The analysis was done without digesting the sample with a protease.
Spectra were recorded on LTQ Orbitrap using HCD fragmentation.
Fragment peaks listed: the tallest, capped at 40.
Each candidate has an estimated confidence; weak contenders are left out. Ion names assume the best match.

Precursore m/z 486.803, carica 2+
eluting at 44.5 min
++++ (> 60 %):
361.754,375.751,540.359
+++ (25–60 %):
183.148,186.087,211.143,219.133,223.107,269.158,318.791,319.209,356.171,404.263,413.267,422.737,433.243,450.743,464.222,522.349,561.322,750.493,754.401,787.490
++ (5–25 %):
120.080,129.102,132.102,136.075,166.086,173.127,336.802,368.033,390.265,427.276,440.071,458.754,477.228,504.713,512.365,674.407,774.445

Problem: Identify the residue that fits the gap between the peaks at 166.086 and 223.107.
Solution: The observed gap, 57.021, agrees with the residue mass of glycine (G), 57.021.

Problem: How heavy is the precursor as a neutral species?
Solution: By the relation M = (m/z − 1.00728) × 2, M is 971.591 Da.

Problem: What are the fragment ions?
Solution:
mz,ion
166.086,y1
223.107,y2
433.243,y4
427.276,b4
540.359,b5
319.209,b6(2+)
750.493,b7
375.751,b7(2+)
404.263,b8(2+)
522.349,b5-H2O
512.365,a5
120.080,immonium F

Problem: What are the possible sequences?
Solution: ARAKIPLGF
Probability: 0.99
Next best: none in contention

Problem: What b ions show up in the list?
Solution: b4, b5, b6, b7 and b8.